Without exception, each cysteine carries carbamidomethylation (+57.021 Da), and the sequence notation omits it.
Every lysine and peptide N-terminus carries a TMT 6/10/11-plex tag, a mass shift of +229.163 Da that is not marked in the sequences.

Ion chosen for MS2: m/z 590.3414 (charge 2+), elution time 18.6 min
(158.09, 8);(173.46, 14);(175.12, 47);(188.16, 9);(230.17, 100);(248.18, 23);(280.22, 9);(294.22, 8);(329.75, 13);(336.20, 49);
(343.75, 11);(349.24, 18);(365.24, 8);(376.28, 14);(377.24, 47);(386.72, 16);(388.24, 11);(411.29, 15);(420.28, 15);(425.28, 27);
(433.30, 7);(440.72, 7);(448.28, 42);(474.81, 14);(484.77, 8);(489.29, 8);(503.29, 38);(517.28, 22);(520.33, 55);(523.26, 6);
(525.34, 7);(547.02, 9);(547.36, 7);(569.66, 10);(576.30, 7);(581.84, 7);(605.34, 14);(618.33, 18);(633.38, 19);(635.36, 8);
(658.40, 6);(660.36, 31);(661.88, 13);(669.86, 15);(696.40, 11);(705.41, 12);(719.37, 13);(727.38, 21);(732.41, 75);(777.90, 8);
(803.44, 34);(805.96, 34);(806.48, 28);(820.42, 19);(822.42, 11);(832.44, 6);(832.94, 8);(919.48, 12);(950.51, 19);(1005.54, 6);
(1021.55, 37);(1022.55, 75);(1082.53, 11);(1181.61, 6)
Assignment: FAPDGSK
Certainty: 0.98
Elemental formula: C48[13C]8H88N10[15N]2O15 | Matched intensity: 39% | Cleavages seen: 5 of 6 | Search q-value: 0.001
Identified fragments:
(158.09, 8) "unknown";(173.46, 14) "unknown";(175.12, 47) "unknown";(188.16, 9) "unknown";(230.17, 100) "whole tag";(248.18, 23) "unknown";(280.22, 9) "unknown";(294.22, 8) "unknown";(329.75, 13) "unknown";(336.20, 49) "unknown";
(343.75, 11) "unknown";(349.24, 18) "a1";(365.24, 8) "unknown";(376.28, 14) "y1";(377.24, 47) "b1";(386.72, 16) "unknown";(388.24, 11) "unknown";(411.29, 15) "unknown";(420.28, 15) "a2";(425.28, 27) "unknown";
(433.30, 7) "unknown";(440.72, 7) "unknown";(448.28, 42) "b2";(474.81, 14) "unknown";(484.77, 8) "unknown";(489.29, 8) "unknown";(503.29, 38) "y3-NH3";(517.28, 22) "unknown";(520.33, 55) "y3";(523.26, 6) "unknown";
(525.34, 7) "unknown";(547.02, 9) "unknown";(547.36, 7) "unknown";(569.66, 10) "unknown";(576.30, 7) "unknown";(581.84, 7) "precursor-NH3²⁺";(605.34, 14) "unknown";(618.33, 18) "y4-NH3";(633.38, 19) "unknown";(635.36, 8) "y4";
(658.40, 6) "unknown";(660.36, 31) "b4";(661.88, 13) "unknown";(669.86, 15) "unknown";(696.40, 11) "unknown";(705.41, 12) "unknown";(719.37, 13) "unknown";(727.38, 21) "unknown";(732.41, 75) "y5";(777.90, 8) "unknown";
(803.44, 34) "y6";(805.96, 34) "unknown";(806.48, 28) "unknown";(820.42, 19) "unknown";(822.42, 11) "unknown";(832.44, 6) "unknown";(832.94, 8) "unknown";(919.48, 12) "unknown";(950.51, 19) "unknown";(1005.54, 6) "unknown";
(1021.55, 37) "unknown";(1022.55, 75) "unknown";(1082.53, 11) "unknown";(1181.61, 6) "unknown"

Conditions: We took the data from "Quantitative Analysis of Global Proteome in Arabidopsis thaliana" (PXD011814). The sample was taken from Arabidopsis thaliana. Protein cleavage by trypsin. Data were collected with HCD fragmentation on Q Exactive.